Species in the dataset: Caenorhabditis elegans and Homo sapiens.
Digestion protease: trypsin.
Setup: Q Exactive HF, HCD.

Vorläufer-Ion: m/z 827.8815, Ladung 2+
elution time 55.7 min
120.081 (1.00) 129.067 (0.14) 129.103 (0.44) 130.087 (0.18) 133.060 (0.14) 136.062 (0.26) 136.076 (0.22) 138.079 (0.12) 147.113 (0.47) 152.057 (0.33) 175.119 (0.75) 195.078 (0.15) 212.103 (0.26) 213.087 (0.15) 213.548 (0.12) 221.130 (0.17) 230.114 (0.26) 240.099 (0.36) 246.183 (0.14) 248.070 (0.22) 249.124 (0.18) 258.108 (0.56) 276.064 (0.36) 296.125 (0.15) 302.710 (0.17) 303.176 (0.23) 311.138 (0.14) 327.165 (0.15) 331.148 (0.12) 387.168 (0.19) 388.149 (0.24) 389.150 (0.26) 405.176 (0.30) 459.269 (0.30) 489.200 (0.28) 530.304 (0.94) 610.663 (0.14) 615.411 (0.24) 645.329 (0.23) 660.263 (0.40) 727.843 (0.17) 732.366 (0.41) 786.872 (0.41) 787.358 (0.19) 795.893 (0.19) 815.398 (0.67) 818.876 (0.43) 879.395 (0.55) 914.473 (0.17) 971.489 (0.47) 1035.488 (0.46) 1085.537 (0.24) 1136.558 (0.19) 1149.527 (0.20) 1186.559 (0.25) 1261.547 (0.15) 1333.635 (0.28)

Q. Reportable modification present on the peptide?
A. Yes. To report: oxidation on M8.

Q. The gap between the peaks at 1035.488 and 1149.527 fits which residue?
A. With a residue mass of 114.043, asparagine (N) matches the gap of 114.039.

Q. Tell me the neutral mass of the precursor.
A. 1653.748 Da. Working: subtract the proton mass 1.00728 from the m/z, then multiply by 2.

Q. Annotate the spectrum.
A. immonium F = 120.08, int. AG = 129.07, y1 = 175.12, int. FT-CO = 221.13, a2 = 230.11, b2-H2O = 240.10, int. FT = 249.12, b2 = 258.11, y2 = 303.18, b3-H2O = 387.17, b3-NH3 = 388.15, b3 = 405.18, y4 = 459.27, b4-NH3 = 489.20, y5 = 530.30, y6 = 645.33, b6-NH3 = 660.26, y7 = 732.37, y8-CH4SO = 815.40, precursor-H2O++ = 818.88, y8 = 879.40, y9-CH4SO = 914.47, y10-CH4SO = 971.49, y10 = 1035.49, y11-CH4SO = 1085.54, y11 = 1149.53

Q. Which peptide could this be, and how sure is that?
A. QEFTNGVM(ox)SDAGVQR
Conf.: 99%
Next best: nothing close